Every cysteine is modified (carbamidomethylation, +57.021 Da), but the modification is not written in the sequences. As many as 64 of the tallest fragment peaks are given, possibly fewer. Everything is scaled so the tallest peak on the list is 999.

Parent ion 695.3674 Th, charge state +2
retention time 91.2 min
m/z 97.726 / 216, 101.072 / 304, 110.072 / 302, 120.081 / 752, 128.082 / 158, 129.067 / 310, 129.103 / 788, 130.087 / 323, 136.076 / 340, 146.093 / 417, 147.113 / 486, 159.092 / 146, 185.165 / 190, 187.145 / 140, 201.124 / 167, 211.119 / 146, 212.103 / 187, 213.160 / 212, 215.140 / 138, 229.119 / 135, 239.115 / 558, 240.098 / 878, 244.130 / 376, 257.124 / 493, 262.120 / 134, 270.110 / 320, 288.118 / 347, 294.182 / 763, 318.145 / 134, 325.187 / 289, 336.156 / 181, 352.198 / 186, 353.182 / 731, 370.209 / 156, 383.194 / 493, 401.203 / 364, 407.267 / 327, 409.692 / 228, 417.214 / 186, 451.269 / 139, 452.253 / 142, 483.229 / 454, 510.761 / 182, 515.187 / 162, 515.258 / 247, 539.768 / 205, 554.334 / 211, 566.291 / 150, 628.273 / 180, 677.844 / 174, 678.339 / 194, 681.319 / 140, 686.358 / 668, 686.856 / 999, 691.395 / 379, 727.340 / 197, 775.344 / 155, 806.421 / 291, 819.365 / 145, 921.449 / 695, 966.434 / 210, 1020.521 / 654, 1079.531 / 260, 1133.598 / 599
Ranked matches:
- QQLVDDHFLFK: 99%
PTMs: none | Calculated mass: 1388.7089 Da | Matched intensity: 69% | Bonds covered: 9 of 10 | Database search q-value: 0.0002 | Observed mass: 1388.720 Da
Annotated peaks: 101.072 a1; 110.072 imm(H); 120.081 imm(F); 129.103 y1-18; 130.087 y1-17; 147.113 y1; 185.165 LV-28 internal; 213.160 LV internal; 239.115 b2-18; 240.098 b2-17; 257.124 b2; 294.182 y2; 352.198 b3-18; 353.182 b3-17; 370.209 b3; 407.267 y3; 409.692 b7-18(2+); 451.269 b4-18; 452.253 b4-17; 483.229 b8-18(2+); 510.761 y8(2+); 515.187 DDHF internal; 539.768 b9-18(2+); 554.334 y4; 566.291 b5-18; 681.319 b6-18; 686.358 precursor-18(2+); 686.856 precursor-17(2+); 691.395 y5; 806.421 y6; 819.365 b7-17; 921.449 y7; 966.434 b8-17; 1020.521 y8; 1079.531 b9-17; 1133.598 y9

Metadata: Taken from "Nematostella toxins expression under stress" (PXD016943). Source organism: Nematostella vectensis. Recorded for this sample: material: whole polyps (3 females pooled); strain: North Carolina population; treatment: control (20 °C, normal conditions). Proteins were subjected to digestion with trypsin. Which instrument and fragmentation? Q Exactive and HCD.